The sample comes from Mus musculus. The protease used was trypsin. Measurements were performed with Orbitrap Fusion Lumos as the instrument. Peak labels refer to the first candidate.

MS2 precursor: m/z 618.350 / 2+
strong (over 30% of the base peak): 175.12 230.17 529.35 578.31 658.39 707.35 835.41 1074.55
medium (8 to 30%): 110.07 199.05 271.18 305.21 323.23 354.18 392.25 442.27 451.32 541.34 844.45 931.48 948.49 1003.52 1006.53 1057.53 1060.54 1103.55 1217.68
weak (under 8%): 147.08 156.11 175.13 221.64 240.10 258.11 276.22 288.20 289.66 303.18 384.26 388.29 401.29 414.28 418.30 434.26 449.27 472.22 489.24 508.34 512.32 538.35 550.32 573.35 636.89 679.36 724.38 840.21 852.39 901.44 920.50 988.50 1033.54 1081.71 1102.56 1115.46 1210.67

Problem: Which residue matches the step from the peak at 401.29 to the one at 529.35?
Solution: The two peaks differ by 128.06; this matches glutamine (Q), residue mass 128.06.

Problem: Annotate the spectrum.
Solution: 175.12 (y1); 288.20 (y2); 401.29 (y3); 529.35 (y4); 658.39 (y5); 844.45 (y7); 392.25 (b1); 449.27 (b2); 578.31 (b3); 707.35 (b4); 835.41 (b5); 948.49 (b6); 271.18 (y2-NH3); 384.26 (y3-NH3); 512.32 (y4-NH3); 550.32 (a3); 679.36 (a4); 920.50 (a6); 240.10 (internal EQ-H2O); 258.11 (internal EQ); 305.21 (cleaved tag)

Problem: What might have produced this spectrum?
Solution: [TMTpro]-SGEEQLLR (almost certain, 99%)

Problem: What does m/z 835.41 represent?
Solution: The peak at m/z 835.41 is b5: the first 5 residues (SGEEQ), charge 1+.

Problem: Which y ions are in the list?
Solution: y1, y2, y3, y4, y5 and y7.

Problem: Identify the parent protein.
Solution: Hyccin (Hycc1, Q6P9N1), residues 66 to 73.